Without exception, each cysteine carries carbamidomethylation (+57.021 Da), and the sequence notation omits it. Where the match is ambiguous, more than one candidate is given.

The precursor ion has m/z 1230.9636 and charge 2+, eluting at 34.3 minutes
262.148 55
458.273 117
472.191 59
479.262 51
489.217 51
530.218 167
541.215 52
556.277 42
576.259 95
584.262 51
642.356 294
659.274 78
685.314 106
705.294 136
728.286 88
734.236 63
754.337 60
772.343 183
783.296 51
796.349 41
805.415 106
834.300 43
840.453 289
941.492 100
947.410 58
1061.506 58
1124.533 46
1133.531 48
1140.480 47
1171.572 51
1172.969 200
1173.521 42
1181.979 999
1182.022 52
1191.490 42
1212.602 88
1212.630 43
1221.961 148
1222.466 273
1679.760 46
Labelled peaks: 489.217 is y4; 576.259 is y5 +S; 705.294 is y6 +E; 947.410 is y8 +LE; 530.218 is b4; 659.274 is b5 +E; 472.191 is y4-NH3; 728.286 is b6-H2O; 1181.979 is precursor-H3PO4++; 1221.961 is precursor-H2O++; 1222.466 is precursor-NH3++
Proposed peptide: EREDESEDES(+79.97)DILEESPCGR
Reliability: 0.50
Could also be: EREDES(+79.97)EDESDILEESPCGR (prob. 0.40)
Too few site-determining ions to place the modification firmly.
Source protein: Nuclear receptor-binding protein 2 (NRBP2, Q9NSY0)
Protein's organism: Homo sapiens

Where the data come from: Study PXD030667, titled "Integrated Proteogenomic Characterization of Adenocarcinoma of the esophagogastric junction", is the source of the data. The biological source of the sample is Homo sapiens. The digest was prepared with trypsin. The instrument used was autoflex.